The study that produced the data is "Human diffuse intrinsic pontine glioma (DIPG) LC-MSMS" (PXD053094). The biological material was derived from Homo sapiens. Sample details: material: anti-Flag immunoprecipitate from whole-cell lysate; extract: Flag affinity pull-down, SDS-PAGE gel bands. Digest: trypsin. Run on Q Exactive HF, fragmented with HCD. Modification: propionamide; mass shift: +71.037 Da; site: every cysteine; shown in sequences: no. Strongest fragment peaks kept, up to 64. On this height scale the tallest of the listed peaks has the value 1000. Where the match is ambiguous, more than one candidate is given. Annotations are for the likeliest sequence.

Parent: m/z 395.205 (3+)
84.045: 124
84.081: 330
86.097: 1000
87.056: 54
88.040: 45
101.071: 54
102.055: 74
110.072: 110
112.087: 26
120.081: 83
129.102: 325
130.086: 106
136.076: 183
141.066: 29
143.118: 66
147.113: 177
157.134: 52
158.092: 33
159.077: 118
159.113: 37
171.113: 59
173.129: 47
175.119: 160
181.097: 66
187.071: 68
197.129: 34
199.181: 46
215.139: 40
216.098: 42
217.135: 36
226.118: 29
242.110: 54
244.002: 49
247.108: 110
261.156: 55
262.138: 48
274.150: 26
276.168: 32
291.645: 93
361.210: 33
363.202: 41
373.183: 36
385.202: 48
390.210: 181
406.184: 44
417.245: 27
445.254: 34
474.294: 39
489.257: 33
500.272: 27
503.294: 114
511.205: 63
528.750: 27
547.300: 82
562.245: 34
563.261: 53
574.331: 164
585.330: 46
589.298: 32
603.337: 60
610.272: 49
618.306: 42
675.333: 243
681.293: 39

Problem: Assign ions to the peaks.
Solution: 175.119 is y1 +R, 276.168 is y2 +T, 390.210 is y3 +N, 503.294 is y4 +I, 574.331 is y5 +A, 511.205 is b5, 610.272 is b6 +V, 158.092 is y1-NH3, 373.183 is y3-NH3, 101.071 is a2, 86.097 is immonium L/I, 87.056 is immonium N, 110.072 is immonium H, 112.087 is immonium R-NH3

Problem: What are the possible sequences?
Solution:
#1 AGHCAVAINTR	0.99

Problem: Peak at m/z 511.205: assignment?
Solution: m/z 511.205 is due to b5, that is, the first 5 residues (AGHCA), charge 1+.

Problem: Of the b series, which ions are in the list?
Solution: b5 and b6.

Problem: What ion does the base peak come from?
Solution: m/z 86.097 is labelled immonium L/I, which refers to the immonium ion of leucine or isoleucine.

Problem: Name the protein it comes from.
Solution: Host cell factor 1 (HCFC1, P51610), residues 323 to 333.